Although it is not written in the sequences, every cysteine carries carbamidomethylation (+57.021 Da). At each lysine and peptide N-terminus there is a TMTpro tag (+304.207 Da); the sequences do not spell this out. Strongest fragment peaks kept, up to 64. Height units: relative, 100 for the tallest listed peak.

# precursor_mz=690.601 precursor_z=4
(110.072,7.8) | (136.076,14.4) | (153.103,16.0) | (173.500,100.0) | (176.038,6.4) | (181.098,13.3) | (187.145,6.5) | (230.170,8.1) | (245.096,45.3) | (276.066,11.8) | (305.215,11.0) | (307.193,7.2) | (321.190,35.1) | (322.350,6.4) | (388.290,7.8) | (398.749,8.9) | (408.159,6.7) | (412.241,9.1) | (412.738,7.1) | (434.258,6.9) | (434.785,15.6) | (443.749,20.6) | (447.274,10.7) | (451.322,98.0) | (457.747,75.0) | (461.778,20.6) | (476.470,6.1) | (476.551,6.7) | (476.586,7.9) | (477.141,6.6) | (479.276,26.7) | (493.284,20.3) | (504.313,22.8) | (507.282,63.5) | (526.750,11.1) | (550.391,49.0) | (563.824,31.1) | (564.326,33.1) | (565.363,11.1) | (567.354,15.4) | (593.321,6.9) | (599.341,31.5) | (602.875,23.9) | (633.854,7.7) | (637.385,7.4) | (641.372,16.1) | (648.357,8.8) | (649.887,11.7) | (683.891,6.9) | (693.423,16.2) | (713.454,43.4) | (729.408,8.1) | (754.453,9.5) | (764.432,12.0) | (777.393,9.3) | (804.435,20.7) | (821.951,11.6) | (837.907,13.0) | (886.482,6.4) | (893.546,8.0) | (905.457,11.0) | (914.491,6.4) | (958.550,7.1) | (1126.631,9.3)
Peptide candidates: {"QAHLCVLASNCDEPM[+15.9949]YVK": 0.99}
Formula: C106[13C]14H193N27[15N]4O36S3 | Calculated mass: 2758.3738 Da | Bond coverage: 11 of 17 | Taxon: Mus musculus
Matched peaks:
  110.072 immonium H
  136.076 immonium Y
  245.096 internal PM[+15.9949]
  276.066 internal CD
  305.215 cleaved tag
  321.190 b3^2+
  408.159 internal PM[+15.9949]Y
  447.274 y5-CH4SO^2+
  451.322 y1
  457.747 b5^2+
  477.141 internal SNCD
  479.276 y5^2+
  504.313 b2
  507.282 b6^2+
  550.391 y2
  563.824 b7^2+
  564.326 b7^2+ isotope
  599.341 b8^2+
  633.854 b9-H2O^2+
  641.372 b3
  713.454 y3
  754.453 b4
  893.546 y5-CH4SO
  914.491 b5
  1126.631 b7

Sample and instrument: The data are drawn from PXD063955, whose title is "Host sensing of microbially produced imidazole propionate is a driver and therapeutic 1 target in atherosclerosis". The sample was sourced from Mus musculus. Protein cleavage by trypsin. MS2 spectra: HCD, acquired on Orbitrap Fusion.